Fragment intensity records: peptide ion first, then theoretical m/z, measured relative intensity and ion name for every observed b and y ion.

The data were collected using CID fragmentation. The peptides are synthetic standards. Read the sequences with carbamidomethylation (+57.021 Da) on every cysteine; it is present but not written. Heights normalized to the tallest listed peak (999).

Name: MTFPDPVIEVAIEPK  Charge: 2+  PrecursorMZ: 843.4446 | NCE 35
373.2082/20 = y3; 380.1638/20 = b3; 486.2922/20 = y4; 547.8264/50 = y10^2; 557.3293/50 = y5
592.2435/60 = b5; 653.8663/340 = y12^2; 656.3978/30 = y6; 727.4005/999 = y13^2; 777.9243/20 = y14^2
785.4404/80 = y7; 788.3647/30 = b7; 898.5244/70 = y8; 901.4488/20 = b8; 1030.4915/10 = b9
1094.6456/270 = y10; 1129.5598/10 = b10; 1209.6725/40 = y11; 1306.7253/639 = y12; 1313.6810/20 = b12
1442.7236/20 = b13; 1453.7937/30 = y13

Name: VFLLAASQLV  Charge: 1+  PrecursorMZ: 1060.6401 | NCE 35
517.2980/30 = y5; 544.3494/50 = b5; 588.3351/20 = y6; 615.3865/50 = b6; 702.4185/40 = b7
814.5033/20 = y8; 830.4771/330 = b8; 943.5612/999 = b9; 961.5717/30 = y9

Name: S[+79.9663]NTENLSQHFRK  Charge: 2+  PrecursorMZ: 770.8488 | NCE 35
282.0486/10 = b2; 303.2139/100 = y2; 383.0963/60 = b3; 401.7196/10 = y6^2; 450.2823/220 = y3
512.1389/30 = b4; 515.2831/250 = y8^2; 546.2113/110 = b9^2; 579.8044/160 = y9^2; 587.3412/370 = y4
626.1818/20 = b5; 630.3282/559 = y10^2; 687.3497/999 = y11^2; 697.7961/250 = b11^2; 715.3998/260 = y5
739.2658/170 = b6; 802.4318/420 = y6; 915.5159/190 = y7; 1029.5588/340 = y8; 1091.4153/100 = b9
1158.6014/90 = y9; 1238.4838/90 = b10; 1259.6492/10 = y10; 1394.5848/20 = b11

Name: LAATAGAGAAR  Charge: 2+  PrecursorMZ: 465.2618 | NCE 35
175.1190/30 = y1; 185.1284/200 = b2; 246.1561/50 = y2; 256.1656/90 = b3; 317.1932/60 = y3
337.6826/10 = y8^2; 357.2133/180 = b4; 373.2012/190 = y9^2; 374.2146/370 = y4; 408.7198/10 = y10^2
428.2504/390 = b5; 445.2518/150 = y5; 485.2718/50 = b6; 502.2732/999 = y6; 556.3090/150 = b7
573.3104/450 = y7; 613.3304/50 = b8; 674.3580/350 = y8; 684.3675/40 = b9; 745.3951/619 = y9
755.4046/30 = b10; 816.4323/60 = y10

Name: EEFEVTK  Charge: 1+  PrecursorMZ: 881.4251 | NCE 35
248.1605/59 = y2; 259.0925/20 = b2; 623.3399/979 = y5; 634.2719/999 = b5; 735.3196/744 = b6
752.3825/294 = y6

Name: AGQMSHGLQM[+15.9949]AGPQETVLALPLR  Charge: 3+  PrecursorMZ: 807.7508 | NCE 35
385.2558/370 = y3; 441.7922/10 = y8^2; 455.7136/10 = b9^2; 498.3398/470 = y4; 529.2313/40 = b10^2
564.7499/60 = b11^2; 569.3770/370 = y5; 570.3428/70 = y10^2; 593.2606/70 = b12^2; 618.8691/280 = y11^2
641.7870/30 = b13^2; 647.3799/120 = y12^2; 669.2773/30 = b7; 682.4610/629 = y6; 705.8163/80 = b14^2
756.4161/20 = y14^2; 770.3376/160 = b15^2; 781.5294/180 = y7; 782.3614/70 = b8; 820.4454/60 = y15^2
870.3956/480 = b17^2; 876.9875/20 = y16^2; 882.5771/160 = y8; 905.4982/30 = y17^2; 926.9377/380 = b18^2
962.4562/999 = b19^2; 974.0276/20 = y18^2; 1011.6197/90 = y9; 1017.5437/20 = y19^2; 1018.9982/899 = b20^2
1057.4553/100 = b10; 1067.5247/20 = b21^2; 1124.0667/40 = b22^2; 1128.4924/210 = b11; 1139.6783/20 = y10
1185.5139/180 = b12; 1236.7311/70 = y11; 1282.5667/20 = b13; 1293.7526/100 = y12; 1364.7897/20 = y13

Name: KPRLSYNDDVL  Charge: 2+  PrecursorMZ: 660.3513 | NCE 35
226.1550/10 = b2; 487.7563/200 = b8^2; 495.3402/10 = b4; 545.2698/719 = b9^2; 547.7775/30 = y9^2
582.3722/20 = b5; 594.8040/999 = b10^2; 596.3038/20 = y10^2; 745.4355/30 = b6; 859.4785/20 = b7
974.5054/50 = b8; 1089.5323/60 = b9; 1094.5476/20 = y9; 1191.6005/40 = y10

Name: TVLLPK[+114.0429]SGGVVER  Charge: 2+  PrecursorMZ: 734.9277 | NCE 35
304.1616/20 = y2; 314.2074/190 = b3; 403.2299/30 = y3; 427.2915/100 = b4; 473.2592/10 = y8^2
521.7856/999 = y9^2; 559.3198/20 = y5; 578.3276/609 = y10^2; 616.3413/60 = y6; 634.8697/230 = y11^2
703.3734/110 = y7; 766.4822/20 = b6; 853.5142/20 = b7; 945.5112/20 = y8; 1042.5640/829 = y9
1066.6255/10 = b10; 1155.6481/70 = y10; 1165.6940/20 = b11; 1268.7321/20 = y11; 1294.7366/10 = b12

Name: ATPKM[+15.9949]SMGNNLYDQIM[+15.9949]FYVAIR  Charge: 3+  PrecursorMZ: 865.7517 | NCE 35
288.2030/66 = y2; 311.1896/33 = y5^2; 359.2401/329 = y3; 384.7238/22 = y6^2; 398.2398/22 = b4
410.6882/22 = b8^2; 458.3085/307 = y4; 467.7097/22 = b9^2; 514.7835/66 = y8^2; 524.7311/44 = b10^2
545.2752/55 = b5; 578.8128/143 = y9^2; 581.2732/241 = b11^2; 621.3719/318 = y5; 632.3073/44 = b6
636.3263/241 = y10^2; 662.8049/99 = b12^2; 717.8579/154 = y11^2; 720.3183/230 = b13^2; 763.3477/176 = b7
768.4403/483 = y6; 774.4000/296 = y12^2; 784.3476/285 = b14^2; 820.3692/220 = b8; 831.4214/318 = y13^2
840.8896/823 = b15^2; 888.4429/88 = y14^2; 914.4073/187 = b16^2; 915.4757/999 = y7; 916.9536/472 = y15^2
934.4121/88 = b9; 982.4739/66 = y16^2; 987.9415/198 = b17^2; 1025.9899/88 = y17^2; 1028.5597/439 = y8
1048.4551/165 = b10; 1069.4733/285 = b18^2; 1099.5076/99 = y18^2; 1119.0074/527 = b19^2; 1154.5260/230 = b20^2
1156.6183/165 = y9; 1161.5391/187 = b11; 1163.5551/99 = y19^2; 1211.0680/494 = b21^2; 1212.0814/274 = y20^2
1262.6053/44 = y21^2; 1271.6453/439 = y10; 1324.6024/110 = b12; 1434.7086/176 = y11; 1439.6294/77 = b13
1567.6880/33 = b14; 1680.7720/11 = b15